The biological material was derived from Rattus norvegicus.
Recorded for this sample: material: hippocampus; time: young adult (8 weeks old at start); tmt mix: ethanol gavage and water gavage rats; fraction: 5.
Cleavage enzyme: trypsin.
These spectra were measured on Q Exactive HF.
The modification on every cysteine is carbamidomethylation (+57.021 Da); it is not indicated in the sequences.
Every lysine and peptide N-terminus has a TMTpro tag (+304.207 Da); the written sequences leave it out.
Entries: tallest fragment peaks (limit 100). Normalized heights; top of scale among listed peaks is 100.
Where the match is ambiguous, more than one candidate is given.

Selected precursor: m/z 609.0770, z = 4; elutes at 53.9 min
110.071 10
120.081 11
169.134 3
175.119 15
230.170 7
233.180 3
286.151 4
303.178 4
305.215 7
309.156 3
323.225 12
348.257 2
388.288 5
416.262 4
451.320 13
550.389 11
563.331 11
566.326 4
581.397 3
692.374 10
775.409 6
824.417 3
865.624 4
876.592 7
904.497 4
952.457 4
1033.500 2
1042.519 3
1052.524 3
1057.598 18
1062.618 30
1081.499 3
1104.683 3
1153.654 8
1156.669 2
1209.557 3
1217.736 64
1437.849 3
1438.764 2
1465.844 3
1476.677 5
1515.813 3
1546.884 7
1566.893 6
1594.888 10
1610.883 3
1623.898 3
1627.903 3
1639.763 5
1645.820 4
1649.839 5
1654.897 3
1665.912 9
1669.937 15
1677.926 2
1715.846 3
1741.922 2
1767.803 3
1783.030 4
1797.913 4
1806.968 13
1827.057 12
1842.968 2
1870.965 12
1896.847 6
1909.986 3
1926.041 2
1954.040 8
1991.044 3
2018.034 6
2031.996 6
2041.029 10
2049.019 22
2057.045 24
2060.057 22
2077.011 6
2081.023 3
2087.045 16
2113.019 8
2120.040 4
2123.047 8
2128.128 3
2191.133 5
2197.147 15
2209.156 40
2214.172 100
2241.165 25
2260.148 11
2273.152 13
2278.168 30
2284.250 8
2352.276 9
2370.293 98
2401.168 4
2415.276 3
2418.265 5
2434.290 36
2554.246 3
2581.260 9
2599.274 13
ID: RKPM(ox)SQEEMEFIQR
Certainty: 90%
Lower-ranked matches: -
Modifications: oxidation on M4
Molecular formula: C92[13C]14H175N25[15N]4O31S2
Error: -0.5 ppm
Share of listed intensity explained: 17%
Stretches of unproven order: R1-S5
Marked peaks:
b13-H2O: 2241.17
y1: 175.12
b10-CH4SO: 1806.97
b10: 1870.97
Imm-F: 120.08
y4: 563.33
y5: 692.37
b11-CH4SO: 1954.04
b8-CH4SO: 1546.88
whole tag: 305.22
b2-NH3: 876.59
b11: 2018.03
y12-CH4SO: 1476.68
y7: 952.46
a2: 865.62
y3: 416.26
y2-NH3: 286.15
y2: 303.18
y8: 1081.50
b8: 1610.88
y9: 1209.56
b9-CH4SO: 1677.93
b9: 1741.92
a10: 1842.97